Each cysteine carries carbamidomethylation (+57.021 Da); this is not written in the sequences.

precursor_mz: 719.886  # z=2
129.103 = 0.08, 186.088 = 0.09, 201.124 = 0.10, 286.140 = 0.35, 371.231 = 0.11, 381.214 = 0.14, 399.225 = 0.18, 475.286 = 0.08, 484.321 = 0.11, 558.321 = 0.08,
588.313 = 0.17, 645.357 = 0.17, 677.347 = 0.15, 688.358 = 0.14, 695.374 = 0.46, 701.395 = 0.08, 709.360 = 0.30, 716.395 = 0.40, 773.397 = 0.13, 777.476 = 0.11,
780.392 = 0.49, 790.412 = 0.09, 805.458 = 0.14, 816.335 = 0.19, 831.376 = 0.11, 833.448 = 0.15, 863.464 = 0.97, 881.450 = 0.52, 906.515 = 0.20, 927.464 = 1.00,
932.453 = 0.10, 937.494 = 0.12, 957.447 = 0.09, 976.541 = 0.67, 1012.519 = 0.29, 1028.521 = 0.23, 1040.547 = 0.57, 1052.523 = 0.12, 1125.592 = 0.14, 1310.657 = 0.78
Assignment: GLDILFASM(+15.99)NITK (99%)
PTMs: oxidation on M9
Elemental formula: C64H107N15O20S
Share of listed intensity explained: 47%
Cleavages seen: 6 of 12
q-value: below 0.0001
Taxon: Toxoplasma gondii
Residues the ladder does not order: G1-D3, S8-M9, N10-K13
Ions assigned: y1-H2O at 129.103; b3 at 286.140; a4 at 371.231; b4-H2O at 381.214; b4 at 399.225; y4 at 475.286; y6-CH4SO at 645.357; y6 at 709.360; y7-CH4SO at 716.395; y7 at 780.392; y8-CH4SO at 863.464; y8 at 927.464; y9 at 1040.547
Another precursor seems to contribute: GGAM(+15.99)EEEKPANFWSQVFSK/3 at m/z 720.00, with b3 at 186.088; y6 at 695.374; y7 at 881.450; y8 at 1028.521; y11 at 1310.657

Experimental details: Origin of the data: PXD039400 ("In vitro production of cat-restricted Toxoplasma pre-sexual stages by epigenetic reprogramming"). The study's record names Homo sapiens and Toxoplasma gondii RH. Experimental condition: strain: RH AP2XII-1 mAID / AP2XI-2 mAID; material: infected human foreskin fibroblast cells; genotype: AP2XII-1 and AP2XI-2 conditional double knockdown (auxin-inducible degron); treatment: indole-3-acetic acid (AP2 depletion); time: 48 h; medium: DMEM with 10% fetal bovine serum. Protease for the digest: trypsin. Mass spectrometer: Q Exactive HF.